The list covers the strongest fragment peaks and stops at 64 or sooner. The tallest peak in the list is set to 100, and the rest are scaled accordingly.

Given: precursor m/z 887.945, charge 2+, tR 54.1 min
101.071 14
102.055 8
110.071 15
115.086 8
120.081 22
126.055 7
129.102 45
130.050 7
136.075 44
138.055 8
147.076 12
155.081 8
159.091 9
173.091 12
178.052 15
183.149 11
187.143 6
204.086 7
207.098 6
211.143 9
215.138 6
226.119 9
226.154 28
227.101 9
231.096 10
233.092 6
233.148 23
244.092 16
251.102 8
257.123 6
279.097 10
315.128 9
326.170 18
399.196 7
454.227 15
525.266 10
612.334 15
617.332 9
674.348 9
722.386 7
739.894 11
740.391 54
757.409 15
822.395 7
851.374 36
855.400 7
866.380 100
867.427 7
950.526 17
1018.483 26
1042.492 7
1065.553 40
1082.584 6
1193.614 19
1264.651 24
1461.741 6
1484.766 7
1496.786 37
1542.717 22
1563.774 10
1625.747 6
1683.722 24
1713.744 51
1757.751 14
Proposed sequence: YDPKLGTDQPLDQATI (prob. 90%)
PTMs: none; Formula: C78H123N19O28; Theoretical neutral mass: 1773.8785 Da; Matched intensity: 29%; Backbone bonds with an ion: 6 of 15; Source protein: Calponin-1 (Cnn1, Q08091); Organism: Mus musculus
Ion assignments:
ion	m/z
Y immonium	136.075
y14	1496.786
b9	1018.483
y2	233.148
b14	1542.717
internal PLD	326.170
internal DQPL	454.227
y7	757.409
internal PKLGTD	612.334
Q immonium	101.071
y14-H2O^2+	739.894
internal PLDQA	525.266
b2	279.097
internal DQA	315.128
b6	674.348
b5	617.332
a2	251.102
b15^2+	822.395
y2-H2O	215.138

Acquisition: The sample derives from Mus musculus. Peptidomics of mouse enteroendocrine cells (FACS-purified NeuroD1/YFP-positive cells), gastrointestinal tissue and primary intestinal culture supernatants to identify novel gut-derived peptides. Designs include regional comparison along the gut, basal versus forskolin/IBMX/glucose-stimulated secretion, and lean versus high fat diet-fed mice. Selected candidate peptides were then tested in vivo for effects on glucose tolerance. No protease was used to prepare these peptides. Mass spectrometer: Q Exactive.